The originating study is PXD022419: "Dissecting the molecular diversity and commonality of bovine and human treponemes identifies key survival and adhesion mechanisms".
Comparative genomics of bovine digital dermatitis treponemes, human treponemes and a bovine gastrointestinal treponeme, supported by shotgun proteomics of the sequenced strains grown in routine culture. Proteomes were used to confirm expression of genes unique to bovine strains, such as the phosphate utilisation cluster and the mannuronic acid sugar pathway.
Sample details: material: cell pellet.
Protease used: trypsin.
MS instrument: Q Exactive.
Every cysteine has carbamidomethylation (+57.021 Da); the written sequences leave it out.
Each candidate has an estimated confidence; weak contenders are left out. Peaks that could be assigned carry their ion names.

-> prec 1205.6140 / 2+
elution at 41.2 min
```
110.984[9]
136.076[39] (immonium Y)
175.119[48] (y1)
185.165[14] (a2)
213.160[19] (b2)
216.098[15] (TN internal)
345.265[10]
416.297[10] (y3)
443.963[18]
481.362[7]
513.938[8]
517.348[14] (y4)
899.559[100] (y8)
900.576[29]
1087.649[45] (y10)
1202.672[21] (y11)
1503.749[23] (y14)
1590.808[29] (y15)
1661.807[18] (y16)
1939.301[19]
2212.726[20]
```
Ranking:
1. VLYGTNTASGEDDSTPATITIKR	fairly high, 90%
Mods: none | Chemical formula: C102H168N28O39 | Calculated mass: 2409.2023 Da | Precursor mass error: +4.6 ppm | Intensity explained: 77% | Measured neutral mass: 2409.213 Da